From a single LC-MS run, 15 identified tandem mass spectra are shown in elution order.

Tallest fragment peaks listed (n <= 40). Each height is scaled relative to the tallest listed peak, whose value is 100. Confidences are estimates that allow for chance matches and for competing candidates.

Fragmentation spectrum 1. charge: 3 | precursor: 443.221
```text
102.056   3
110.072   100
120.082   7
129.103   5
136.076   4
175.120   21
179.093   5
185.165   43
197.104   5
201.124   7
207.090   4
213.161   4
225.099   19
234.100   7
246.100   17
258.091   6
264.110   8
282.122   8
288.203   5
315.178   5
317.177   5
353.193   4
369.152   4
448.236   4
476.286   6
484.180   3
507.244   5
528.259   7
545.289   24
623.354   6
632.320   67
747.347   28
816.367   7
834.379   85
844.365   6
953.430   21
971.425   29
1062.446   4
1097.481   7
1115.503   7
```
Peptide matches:
* LVGSHSDSPC[Carbamidomethyl]LR (confidence 0.99)
Modifications: carbamidomethylation on C10
Monoisotopic mass: 1326.6350 Da
Assignments:
```text
102.056   3 "unknown"
110.072   100 "imm H"
120.082   7 "unknown"
129.103   5 "unknown"
136.076   4 "unknown"
175.120   21 "y1"
179.093   5 "unknown"
185.165   43 "a2"
197.104   5 "internal SH-CO"
201.124   7 "unknown"
207.090   4 "internal SH-H2O"
213.161   4 "b2"
225.099   19 "internal SH"
234.100   7 "unknown"
246.100   17 "unknown"
258.091   6 "internal PC[Carbamidomethyl]"
264.110   8 "internal GSH-H2O"
282.122   8 "internal GSH"
288.203   5 "y2"
315.178   5 "unknown"
317.177   5 "unknown"
353.193   4 "unknown"
369.152   4 "internal GSHS"
448.236   4 "y3"
476.286   6 "unknown"
484.180   3 "unknown"
507.244   5 "unknown"
528.259   7 "y4-NH3"
545.289   24 "y4"
623.354   6 "unknown"
632.320   67 "y5"
747.347   28 "y6"
816.367   7 "y7-H2O"
834.379   85 "y7"
844.365   6 "unknown"
953.430   21 "y8-H2O"
971.425   29 "unknown"
1062.446   4 "unknown"
1097.481   7 "y10-H2O"
1115.503   7 "y10"
```

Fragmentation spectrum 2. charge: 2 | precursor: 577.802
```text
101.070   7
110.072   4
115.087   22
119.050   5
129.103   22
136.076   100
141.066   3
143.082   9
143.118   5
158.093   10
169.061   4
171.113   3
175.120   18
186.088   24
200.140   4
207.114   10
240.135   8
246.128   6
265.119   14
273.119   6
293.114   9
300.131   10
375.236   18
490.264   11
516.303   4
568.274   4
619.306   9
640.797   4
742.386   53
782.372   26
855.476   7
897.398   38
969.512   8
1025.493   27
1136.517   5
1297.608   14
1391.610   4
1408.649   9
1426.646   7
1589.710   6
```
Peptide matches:
* NANLPENAGVR (confidence 0.90)
Modifications: none
Monoisotopic mass: 1153.5840 Da
Assignments:
```text
101.070   7 "unknown"
110.072   4 "unknown"
115.087   22 "unknown"
119.050   5 "unknown"
129.103   22 "unknown"
136.076   100 "unknown"
141.066   3 "unknown"
143.082   9 "unknown"
143.118   5 "unknown"
158.093   10 "a2"
169.061   4 "b2-NH3"
171.113   3 "unknown"
175.120   18 "y1"
186.088   24 "b2"
200.140   4 "unknown"
207.114   10 "unknown"
240.135   8 "unknown"
246.128   6 "unknown"
265.119   14 "unknown"
273.119   6 "unknown"
293.114   9 "unknown"
300.131   10 "b3"
375.236   18 "unknown"
490.264   11 "unknown"
516.303   4 "unknown"
568.274   4 "internal PENAGV"
619.306   9 "unknown"
640.797   4 "unknown"
742.386   53 "y7"
782.372   26 "unknown"
855.476   7 "y8"
897.398   38 "unknown"
969.512   8 "y9"
1025.493   27 "unknown"
1136.517   5 "unknown"
1297.608   14 "unknown"
1391.610   4 "unknown"
1408.649   9 "unknown"
1426.646   7 "unknown"
1589.710   6 "unknown"
```
Likely also present: AAYESGQKDYEDTVR (3+, m/z 577.93): b2 143.082, y3 375.236, y4 490.264, y5 619.306, y6 782.372, y7 897.398, y8 1025.493, y11 1297.608, y12 1426.646, y13 1589.710

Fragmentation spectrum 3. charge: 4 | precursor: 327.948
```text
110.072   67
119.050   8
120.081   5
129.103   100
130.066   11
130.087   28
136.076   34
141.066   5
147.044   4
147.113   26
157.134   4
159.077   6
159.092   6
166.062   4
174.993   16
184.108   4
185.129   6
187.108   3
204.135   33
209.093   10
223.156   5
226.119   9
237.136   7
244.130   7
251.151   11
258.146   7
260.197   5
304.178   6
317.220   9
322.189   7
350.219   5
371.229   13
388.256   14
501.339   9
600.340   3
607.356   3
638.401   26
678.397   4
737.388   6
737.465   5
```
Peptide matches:
* ADKTGVVHLAIGK (confidence 0.99)
Modifications: none
Monoisotopic mass: 1307.7561 Da
Assignments:
```text
110.072   67 "imm H"
119.050   8 "unknown"
120.081   5 "unknown"
129.103   100 "y1-H2O"
130.066   11 "unknown"
130.087   28 "y1-NH3"
136.076   34 "unknown"
141.066   5 "unknown"
147.044   4 "unknown"
147.113   26 "y1"
157.134   4 "internal LA-CO"
159.077   6 "a2"
159.092   6 "unknown"
166.062   4 "unknown"
174.993   16 "unknown"
184.108   4 "unknown"
185.129   6 "internal LA"
187.108   3 "y2-NH3"
204.135   33 "y2"
209.093   10 "unknown"
223.156   5 "internal HL-CO"
226.119   9 "unknown"
237.136   7 "internal VH"
244.130   7 "internal DK"
251.151   11 "internal HL"
258.146   7 "internal TGV"
260.197   5 "unknown"
304.178   6 "unknown"
317.220   9 "y3"
322.189   7 "internal HLA"
350.219   5 "internal VHL"
371.229   13 "y4-NH3"
388.256   14 "y4"
501.339   9 "y5"
600.340   3 "unknown"
607.356   3 "unknown"
638.401   26 "y6"
678.397   4 "unknown"
737.388   6 "unknown"
737.465   5 "y7"
```

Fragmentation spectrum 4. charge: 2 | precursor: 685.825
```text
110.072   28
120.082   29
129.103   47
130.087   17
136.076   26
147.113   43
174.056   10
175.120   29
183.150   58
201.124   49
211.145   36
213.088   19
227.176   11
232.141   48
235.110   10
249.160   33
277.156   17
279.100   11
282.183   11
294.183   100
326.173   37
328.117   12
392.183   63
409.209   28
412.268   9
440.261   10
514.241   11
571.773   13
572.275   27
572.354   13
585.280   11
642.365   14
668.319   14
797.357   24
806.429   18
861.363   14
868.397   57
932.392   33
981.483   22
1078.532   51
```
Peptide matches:
* DIPLAEM[Oxidation]ASHDR (confidence 0.99)
Modifications: oxidation on M7
Monoisotopic mass: 1369.6296 Da
Assignments:
```text
110.072   28 "imm H"
120.082   29 "unknown"
129.103   47 "unknown"
130.087   17 "unknown"
136.076   26 "unknown"
147.113   43 "unknown"
174.056   10 "unknown"
175.120   29 "y1"
183.150   58 "unknown"
201.124   49 "a2"
211.145   36 "unknown"
213.088   19 "unknown"
227.176   11 "unknown"
232.141   48 "unknown"
235.110   10 "unknown"
249.160   33 "unknown"
277.156   17 "unknown"
279.100   11 "unknown"
282.183   11 "internal PLA"
294.183   100 "unknown"
326.173   37 "b3"
328.117   12 "unknown"
392.183   63 "unknown"
409.209   28 "unknown"
412.268   9 "unknown"
440.261   10 "unknown"
514.241   11 "y4"
571.773   13 "y10^2+"
572.275   27 "unknown"
572.354   13 "unknown"
585.280   11 "y5"
642.365   14 "unknown"
668.319   14 "y6-CH4SO"
797.357   24 "y7-CH4SO"
806.429   18 "unknown"
861.363   14 "y7"
868.397   57 "y8-CH4SO"
932.392   33 "y8"
981.483   22 "y9-CH4SO"
1078.532   51 "y10-CH4SO"
```

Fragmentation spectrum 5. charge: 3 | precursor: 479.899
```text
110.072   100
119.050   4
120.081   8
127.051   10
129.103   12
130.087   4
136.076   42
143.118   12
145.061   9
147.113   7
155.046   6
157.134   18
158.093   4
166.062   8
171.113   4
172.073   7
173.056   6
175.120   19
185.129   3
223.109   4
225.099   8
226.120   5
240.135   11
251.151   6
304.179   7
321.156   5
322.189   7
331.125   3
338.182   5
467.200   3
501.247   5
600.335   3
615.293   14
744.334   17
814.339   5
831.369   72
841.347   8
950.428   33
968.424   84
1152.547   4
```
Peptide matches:
* DGIAIHSENYYR (confidence 0.99)
Modifications: none
Monoisotopic mass: 1436.6684 Da
Assignments:
```text
110.072   100 "imm H"
119.050   4 "unknown"
120.081   8 "unknown"
127.051   10 "unknown"
129.103   12 "unknown"
130.087   4 "unknown"
136.076   42 "imm Y"
143.118   12 "internal GI-CO"
145.061   9 "a2"
147.113   7 "unknown"
155.046   6 "b2-H2O"
157.134   18 "internal IA-CO"
158.093   4 "y1-NH3"
166.062   8 "unknown"
171.113   4 "internal GI"
172.073   7 "unknown"
173.056   6 "b2"
175.120   19 "y1"
185.129   3 "internal IA"
223.109   4 "unknown"
225.099   8 "internal HS"
226.120   5 "unknown"
240.135   11 "unknown"
251.151   6 "internal IH"
304.179   7 "unknown"
321.156   5 "y2-NH3"
322.189   7 "internal AIH"
331.125   3 "internal SEN"
338.182   5 "y2"
467.200   3 "unknown"
501.247   5 "y3"
600.335   3 "unknown"
615.293   14 "y4"
744.334   17 "y5"
814.339   5 "y6-NH3"
831.369   72 "y6"
841.347   8 "unknown"
950.428   33 "unknown"
968.424   84 "y7"
1152.547   4 "y9"
```

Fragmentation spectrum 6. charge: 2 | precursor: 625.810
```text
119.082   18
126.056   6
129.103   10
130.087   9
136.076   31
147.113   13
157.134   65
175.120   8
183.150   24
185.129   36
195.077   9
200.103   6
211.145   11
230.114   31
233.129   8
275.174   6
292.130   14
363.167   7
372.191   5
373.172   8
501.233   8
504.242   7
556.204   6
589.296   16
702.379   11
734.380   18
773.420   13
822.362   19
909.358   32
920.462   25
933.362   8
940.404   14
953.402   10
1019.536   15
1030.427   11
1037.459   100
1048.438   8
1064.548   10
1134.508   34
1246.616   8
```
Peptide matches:
* LALMGSESESAR (confidence 0.90)
Modifications: none
Monoisotopic mass: 1249.5973 Da
Assignments:
```text
119.082   18 "unknown"
126.056   6 "unknown"
129.103   10 "unknown"
130.087   9 "unknown"
136.076   31 "unknown"
147.113   13 "unknown"
157.134   65 "a2"
175.120   8 "y1"
183.150   24 "unknown"
185.129   36 "b2"
195.077   9 "unknown"
200.103   6 "unknown"
211.145   11 "unknown"
230.114   31 "unknown"
233.129   8 "unknown"
275.174   6 "unknown"
292.130   14 "unknown"
363.167   7 "unknown"
372.191   5 "unknown"
373.172   8 "unknown"
501.233   8 "unknown"
504.242   7 "unknown"
556.204   6 "unknown"
589.296   16 "unknown"
702.379   11 "unknown"
734.380   18 "unknown"
773.420   13 "unknown"
822.362   19 "y8"
909.358   32 "unknown"
920.462   25 "unknown"
933.362   8 "unknown"
940.404   14 "unknown"
953.402   10 "y9"
1019.536   15 "unknown"
1030.427   11 "unknown"
1037.459   100 "unknown"
1048.438   8 "unknown"
1064.548   10 "unknown"
1134.508   34 "unknown"
1246.616   8 "unknown"
```

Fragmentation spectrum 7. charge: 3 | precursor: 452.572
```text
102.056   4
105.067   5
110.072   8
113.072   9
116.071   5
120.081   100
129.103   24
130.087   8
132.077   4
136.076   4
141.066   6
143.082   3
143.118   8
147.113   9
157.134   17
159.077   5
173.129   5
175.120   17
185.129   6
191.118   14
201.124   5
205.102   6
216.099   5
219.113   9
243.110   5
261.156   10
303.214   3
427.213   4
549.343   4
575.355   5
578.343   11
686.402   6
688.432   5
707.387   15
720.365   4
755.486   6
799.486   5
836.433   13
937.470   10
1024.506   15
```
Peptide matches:
* FALSTEEFQKR (confidence 0.99)
Modifications: none
Monoisotopic mass: 1354.6881 Da
Assignments:
```text
102.056   4 "imm E"
105.067   5 "unknown"
110.072   8 "unknown"
113.072   9 "unknown"
116.071   5 "unknown"
120.081   100 "imm F"
129.103   24 "unknown"
130.087   8 "unknown"
132.077   4 "unknown"
136.076   4 "unknown"
141.066   6 "unknown"
143.082   3 "unknown"
143.118   8 "unknown"
147.113   9 "unknown"
157.134   17 "internal AL-CO"
159.077   5 "unknown"
173.129   5 "internal LS-CO"
175.120   17 "y1"
185.129   6 "internal AL"
191.118   14 "a2"
201.124   5 "internal LS"
205.102   6 "unknown"
216.099   5 "unknown"
219.113   9 "b2"
243.110   5 "unknown"
261.156   10 "unknown"
303.214   3 "y2"
427.213   4 "unknown"
549.343   4 "unknown"
575.355   5 "unknown"
578.343   11 "y4"
686.402   6 "unknown"
688.432   5 "unknown"
707.387   15 "y5"
720.365   4 "unknown"
755.486   6 "unknown"
799.486   5 "unknown"
836.433   13 "y6"
937.470   10 "y7"
1024.506   15 "y8"
```
Likely also present: GTGVNQIHFAALK (3+, m/z 452.59): y1 147.113, b2 159.077, b3 216.099, y5 549.343, y6 686.402, y7 799.486

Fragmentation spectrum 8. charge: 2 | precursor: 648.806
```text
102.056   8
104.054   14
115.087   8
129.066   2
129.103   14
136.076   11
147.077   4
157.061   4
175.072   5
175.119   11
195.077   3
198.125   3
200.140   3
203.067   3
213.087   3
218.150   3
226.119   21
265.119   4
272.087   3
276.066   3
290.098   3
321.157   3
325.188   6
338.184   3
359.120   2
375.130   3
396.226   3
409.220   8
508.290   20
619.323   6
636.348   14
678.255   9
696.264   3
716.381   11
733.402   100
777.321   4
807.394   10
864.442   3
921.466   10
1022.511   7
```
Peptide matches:
* SSDSLSMEEIAK (confidence 0.90)
Modifications: none
Monoisotopic mass: 1295.5915 Da
Assignments:
```text
102.056   8 "imm E"
104.054   14 "imm M"
115.087   8 "unknown"
129.066   2 "unknown"
129.103   14 "y1-H2O"
136.076   11 "unknown"
147.077   4 "a2"
157.061   4 "b2-H2O"
175.072   5 "b2"
175.119   11 "unknown"
195.077   3 "unknown"
198.125   3 "unknown"
200.140   3 "y2-H2O"
203.067   3 "unknown"
213.087   3 "unknown"
218.150   3 "y2"
226.119   21 "unknown"
265.119   4 "unknown"
272.087   3 "b3-H2O"
276.066   3 "unknown"
290.098   3 "b3"
321.157   3 "unknown"
325.188   6 "unknown"
338.184   3 "unknown"
359.120   2 "b4-H2O"
375.130   3 "unknown"
396.226   3 "unknown"
409.220   8 "unknown"
508.290   20 "unknown"
619.323   6 "unknown"
636.348   14 "unknown"
678.255   9 "unknown"
696.264   3 "unknown"
716.381   11 "unknown"
733.402   100 "unknown"
777.321   4 "unknown"
807.394   10 "y7"
864.442   3 "unknown"
921.466   10 "unknown"
1022.511   7 "unknown"
```
Likely also present: EYKC[Carbamidomethyl]DVETGMPQVAYR (3+, m/z 649.30): y1 175.119, y2 338.184, y3 409.220, y4 508.290, y5 636.348, b5 696.264, y6 733.402, y7 864.442, y8 921.466, y9 1022.511

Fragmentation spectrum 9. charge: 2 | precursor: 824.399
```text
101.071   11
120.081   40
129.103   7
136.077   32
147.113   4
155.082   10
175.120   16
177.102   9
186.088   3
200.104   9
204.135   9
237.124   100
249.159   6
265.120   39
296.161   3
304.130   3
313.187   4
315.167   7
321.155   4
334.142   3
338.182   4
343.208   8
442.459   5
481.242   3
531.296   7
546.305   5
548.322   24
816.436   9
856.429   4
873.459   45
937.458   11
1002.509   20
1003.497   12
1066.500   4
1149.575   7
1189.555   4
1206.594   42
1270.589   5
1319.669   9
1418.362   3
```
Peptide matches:
* TYIGFEGGQM[Oxidation]PLYR (confidence 0.99)
Modifications: oxidation on M10
Monoisotopic mass: 1646.7763 Da
Assignments:
```text
101.071   11 "imm Q"
120.081   40 "imm F"
129.103   7 "unknown"
136.077   32 "imm Y"
147.113   4 "unknown"
155.082   10 "unknown"
175.120   16 "y1"
177.102   9 "unknown"
186.088   3 "internal GQ"
200.104   9 "unknown"
204.135   9 "unknown"
237.124   100 "a2"
249.159   6 "unknown"
265.120   39 "b2"
296.161   3 "unknown"
304.130   3 "unknown"
313.187   4 "unknown"
315.167   7 "unknown"
321.155   4 "y2-NH3"
334.142   3 "internal GFE"
338.182   4 "y2"
343.208   8 "unknown"
442.459   5 "unknown"
481.242   3 "internal YIGF"
531.296   7 "y4-NH3"
546.305   5 "unknown"
548.322   24 "y4"
816.436   9 "y7-CH4SO"
856.429   4 "unknown"
873.459   45 "y8-CH4SO"
937.458   11 "y8"
1002.509   20 "unknown"
1003.497   12 "unknown"
1066.500   4 "y9"
1149.575   7 "y10-CH4SO"
1189.555   4 "unknown"
1206.594   42 "y11-CH4SO"
1270.589   5 "y11"
1319.669   9 "y12-CH4SO"
1418.362   3 "unknown"
```

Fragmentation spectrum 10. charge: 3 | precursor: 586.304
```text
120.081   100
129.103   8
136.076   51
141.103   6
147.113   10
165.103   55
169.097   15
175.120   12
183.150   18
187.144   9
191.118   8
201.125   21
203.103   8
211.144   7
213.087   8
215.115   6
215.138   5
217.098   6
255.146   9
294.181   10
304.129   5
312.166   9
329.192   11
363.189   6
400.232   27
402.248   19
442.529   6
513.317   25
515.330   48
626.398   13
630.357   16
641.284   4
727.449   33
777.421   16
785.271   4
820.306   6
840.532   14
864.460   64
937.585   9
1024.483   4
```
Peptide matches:
* QDNPDSYPLTILAGPR (confidence 0.99)
Modifications: none
Monoisotopic mass: 1755.8792 Da
Assignments:
```text
120.081   100 "unknown"
129.103   8 "unknown"
136.076   51 "imm Y"
141.103   6 "unknown"
147.113   10 "unknown"
165.103   55 "y3^2+"
169.097   15 "unknown"
175.120   12 "y1"
183.150   18 "unknown"
187.144   9 "unknown"
191.118   8 "unknown"
201.125   21 "unknown"
203.103   8 "unknown"
211.144   7 "unknown"
213.087   8 "unknown"
215.115   6 "unknown"
215.138   5 "unknown"
217.098   6 "unknown"
255.146   9 "y2-NH3"
294.181   10 "unknown"
304.129   5 "unknown"
312.166   9 "y3-NH3"
329.192   11 "y3"
363.189   6 "unknown"
400.232   27 "y4"
402.248   19 "unknown"
442.529   6 "unknown"
513.317   25 "y5"
515.330   48 "unknown"
626.398   13 "y6"
630.357   16 "unknown"
641.284   4 "unknown"
727.449   33 "y7"
777.421   16 "unknown"
785.271   4 "unknown"
820.306   6 "b7"
840.532   14 "y8"
864.460   64 "unknown"
937.585   9 "y9"
1024.483   4 "unknown"
```
Likely also present: FC[Carbamidomethyl]SFDIGLGR (2+, m/z 586.28): y4 402.248, y5 515.330, y6 630.357, y8 864.460

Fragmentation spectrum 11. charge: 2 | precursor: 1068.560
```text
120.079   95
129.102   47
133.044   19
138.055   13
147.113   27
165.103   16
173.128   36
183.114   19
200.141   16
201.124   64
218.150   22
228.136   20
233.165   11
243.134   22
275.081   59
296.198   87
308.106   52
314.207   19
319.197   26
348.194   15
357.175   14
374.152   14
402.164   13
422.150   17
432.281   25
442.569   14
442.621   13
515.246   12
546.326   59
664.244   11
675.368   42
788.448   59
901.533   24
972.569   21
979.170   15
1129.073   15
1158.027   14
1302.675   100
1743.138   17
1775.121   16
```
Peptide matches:
* LSLFC[Carbamidomethyl]NVSQDAIIENLTAK (confidence 0.99)
Modifications: carbamidomethylation on C5
Monoisotopic mass: 2135.0933 Da
Assignments:
```text
120.079   95 "imm F"
129.102   47 "y1-H2O"
133.044   19 "imm C(cam)"
138.055   13 "unknown"
147.113   27 "y1"
165.103   16 "unknown"
173.128   36 "a2"
183.114   19 "b2-H2O"
200.141   16 "y2-H2O"
201.124   64 "b2"
218.150   22 "y2"
228.136   20 "internal NL"
233.165   11 "unknown"
243.134   22 "internal IE"
275.081   59 "internal C[Carbamidomethyl]N"
296.198   87 "b3-H2O"
308.106   52 "internal FC[Carbamidomethyl]"
314.207   19 "b3"
319.197   26 "y3"
348.194   15 "internal SLF"
357.175   14 "internal IEN"
374.152   14 "unknown"
402.164   13 "internal SQDA"
422.150   17 "internal FC[Carbamidomethyl]N"
432.281   25 "y4"
442.569   14 "unknown"
442.621   13 "unknown"
515.246   12 "unknown"
546.326   59 "y5"
664.244   11 "unknown"
675.368   42 "y6"
788.448   59 "y7"
901.533   24 "y8"
972.569   21 "y9"
979.170   15 "unknown"
1129.073   15 "unknown"
1158.027   14 "unknown"
1302.675   100 "y12"
1743.138   17 "unknown"
1775.121   16 "unknown"
```

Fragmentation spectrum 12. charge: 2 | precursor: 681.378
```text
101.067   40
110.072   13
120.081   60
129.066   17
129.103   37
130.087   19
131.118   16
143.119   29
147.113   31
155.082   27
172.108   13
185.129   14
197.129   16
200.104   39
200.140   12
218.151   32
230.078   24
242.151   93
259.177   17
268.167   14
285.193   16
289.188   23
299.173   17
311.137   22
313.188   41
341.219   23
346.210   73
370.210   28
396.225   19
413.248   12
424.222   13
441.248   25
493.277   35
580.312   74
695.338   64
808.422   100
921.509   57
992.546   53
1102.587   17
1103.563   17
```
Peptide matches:
* AGLQAILDSFGAAK (confidence 0.99)
Modifications: none
Monoisotopic mass: 1360.7351 Da
Assignments:
```text
101.067   40 "unknown"
110.072   13 "unknown"
120.081   60 "imm F"
129.066   17 "b2"
129.103   37 "y1-H2O"
130.087   19 "y1-NH3"
131.118   16 "unknown"
143.119   29 "unknown"
147.113   31 "y1"
155.082   27 "unknown"
172.108   13 "internal QA-CO"
185.129   14 "internal AI"
197.129   16 "unknown"
200.104   39 "internal QA"
200.140   12 "y2-H2O"
218.151   32 "y2"
230.078   24 "unknown"
242.151   93 "b3"
259.177   17 "unknown"
268.167   14 "unknown"
285.193   16 "unknown"
289.188   23 "y3"
299.173   17 "internal GLQ"
311.137   22 "unknown"
313.188   41 "internal LQA"
341.219   23 "unknown"
346.210   73 "y4"
370.210   28 "b4"
396.225   19 "unknown"
413.248   12 "unknown"
424.222   13 "b5-NH3"
441.248   25 "b5"
493.277   35 "y5"
580.312   74 "y6"
695.338   64 "y7"
808.422   100 "y8"
921.509   57 "y9"
992.546   53 "y10"
1102.587   17 "y11-H2O"
1103.563   17 "unknown"
```

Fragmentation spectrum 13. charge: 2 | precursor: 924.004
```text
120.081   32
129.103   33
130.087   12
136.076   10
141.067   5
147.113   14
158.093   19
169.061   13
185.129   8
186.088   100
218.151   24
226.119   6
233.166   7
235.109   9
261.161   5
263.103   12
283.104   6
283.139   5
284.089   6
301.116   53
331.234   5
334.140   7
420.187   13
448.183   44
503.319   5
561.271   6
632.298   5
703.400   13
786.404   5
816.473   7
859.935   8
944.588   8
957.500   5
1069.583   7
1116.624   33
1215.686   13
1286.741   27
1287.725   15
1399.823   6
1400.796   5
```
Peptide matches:
* NADFIAVGDKIAETALAK (confidence 0.99)
Modifications: none
Monoisotopic mass: 1845.9836 Da
Assignments:
```text
120.081   32 "imm F"
129.103   33 "y1-H2O"
130.087   12 "y1-NH3"
136.076   10 "unknown"
141.067   5 "unknown"
147.113   14 "y1"
158.093   19 "a2"
169.061   13 "b2-NH3"
185.129   8 "internal IA"
186.088   100 "b2"
218.151   24 "y2"
226.119   6 "unknown"
233.166   7 "internal FI-CO"
235.109   9 "internal DF-CO"
261.161   5 "internal FI"
263.103   12 "internal DF"
283.104   6 "b3-H2O"
283.139   5 "unknown"
284.089   6 "b3-NH3"
301.116   53 "b3"
331.234   5 "y3"
334.140   7 "internal ADF"
420.187   13 "a4"
448.183   44 "b4"
503.319   5 "y5"
561.271   6 "b5"
632.298   5 "b6"
703.400   13 "y7"
786.404   5 "unknown"
816.473   7 "y8"
859.935   8 "unknown"
944.588   8 "y9"
957.500   5 "unknown"
1069.583   7 "unknown"
1116.624   33 "y11"
1215.686   13 "y12"
1286.741   27 "y13"
1287.725   15 "unknown"
1399.823   6 "y14"
1400.796   5 "unknown"
```

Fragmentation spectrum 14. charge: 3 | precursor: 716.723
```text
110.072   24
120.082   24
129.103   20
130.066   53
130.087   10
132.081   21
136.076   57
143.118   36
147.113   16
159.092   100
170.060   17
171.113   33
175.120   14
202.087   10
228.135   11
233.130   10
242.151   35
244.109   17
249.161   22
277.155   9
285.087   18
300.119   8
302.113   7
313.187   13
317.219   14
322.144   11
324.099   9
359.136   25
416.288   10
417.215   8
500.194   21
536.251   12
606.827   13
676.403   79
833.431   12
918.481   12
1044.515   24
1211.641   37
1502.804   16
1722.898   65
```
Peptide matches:
* GIAALGYTLNIPEEDRFLR (confidence 0.90)
Modifications: none
Monoisotopic mass: 2147.1375 Da
Assignments:
```text
110.072   24 "unknown"
120.082   24 "imm F"
129.103   20 "unknown"
130.066   53 "unknown"
130.087   10 "unknown"
132.081   21 "unknown"
136.076   57 "imm Y"
143.118   36 "a2"
147.113   16 "unknown"
159.092   100 "unknown"
170.060   17 "unknown"
171.113   33 "b2"
175.120   14 "y1"
202.087   10 "unknown"
228.135   11 "unknown"
233.130   10 "unknown"
242.151   35 "b3"
244.109   17 "unknown"
249.161   22 "unknown"
277.155   9 "unknown"
285.087   18 "unknown"
300.119   8 "unknown"
302.113   7 "unknown"
313.187   13 "b4"
317.219   14 "unknown"
322.144   11 "unknown"
324.099   9 "unknown"
359.136   25 "unknown"
416.288   10 "unknown"
417.215   8 "unknown"
500.194   21 "unknown"
536.251   12 "unknown"
606.827   13 "unknown"
676.403   79 "unknown"
833.431   12 "y13^2+"
918.481   12 "y15^2+"
1044.515   24 "y8-NH3"
1211.641   37 "unknown"
1502.804   16 "y12"
1722.898   65 "y14"
```

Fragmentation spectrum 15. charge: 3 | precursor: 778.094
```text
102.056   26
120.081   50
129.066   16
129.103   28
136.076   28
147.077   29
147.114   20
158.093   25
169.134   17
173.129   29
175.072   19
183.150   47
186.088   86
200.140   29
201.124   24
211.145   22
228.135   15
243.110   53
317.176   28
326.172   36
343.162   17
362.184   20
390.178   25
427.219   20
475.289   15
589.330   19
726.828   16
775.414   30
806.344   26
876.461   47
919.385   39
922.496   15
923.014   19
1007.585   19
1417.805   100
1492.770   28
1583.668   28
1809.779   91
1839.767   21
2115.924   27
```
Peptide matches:
* NAGFVPIDTPALEYSEVLLRK (confidence 0.90)
Modifications: none
Monoisotopic mass: 2331.2474 Da
Assignments:
```text
102.056   26 "imm E"
120.081   50 "imm F"
129.066   16 "unknown"
129.103   28 "y1-H2O"
136.076   28 "imm Y"
147.077   29 "unknown"
147.114   20 "y1"
158.093   25 "a2"
169.134   17 "unknown"
173.129   29 "unknown"
175.072   19 "unknown"
183.150   47 "unknown"
186.088   86 "b2"
200.140   29 "y3-NH3^2+"
201.124   24 "unknown"
211.145   22 "unknown"
228.135   15 "unknown"
243.110   53 "b3"
317.176   28 "unknown"
326.172   36 "internal PID"
343.162   17 "unknown"
362.184   20 "a4"
390.178   25 "b4"
427.219   20 "internal PIDT"
475.289   15 "unknown"
589.330   19 "unknown"
726.828   16 "unknown"
775.414   30 "unknown"
806.344   26 "unknown"
876.461   47 "unknown"
919.385   39 "unknown"
922.496   15 "unknown"
923.014   19 "unknown"
1007.585   19 "y8"
1417.805   100 "y12"
1492.770   28 "unknown"
1583.668   28 "unknown"
1809.779   91 "unknown"
1839.767   21 "unknown"
2115.924   27 "unknown"
```

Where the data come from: Conditions of this sample: organism: Treponema sp. T19; material: cell pellet. The sample was digested using trypsin. Instrument of acquisition: Q Exactive.